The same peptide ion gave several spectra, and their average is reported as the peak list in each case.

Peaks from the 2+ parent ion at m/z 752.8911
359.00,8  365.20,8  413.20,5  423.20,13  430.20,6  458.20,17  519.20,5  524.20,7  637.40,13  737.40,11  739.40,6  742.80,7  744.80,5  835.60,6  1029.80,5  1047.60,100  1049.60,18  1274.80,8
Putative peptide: VMGGLPDVVTIM[Oxidation]EK - 90%
Modifications: oxidation on M12
Elemental formula: C65H113N15O21S2
Theoretical neutral mass: 1503.7677 Da
Cleavages seen: 5 of 13
Peak assignments:
423.20 y3
430.20 a5
458.20 b5
519.20 y4-NH3
524.20 y9^2
637.40 y5
835.60 y7
1029.80 y9-H2O
1047.60 y9
1274.80 y12

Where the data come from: The sample originates from Danio rerio. MS2 fragmentation method: CID. Fragment m/z values are accurate only to about 0.5.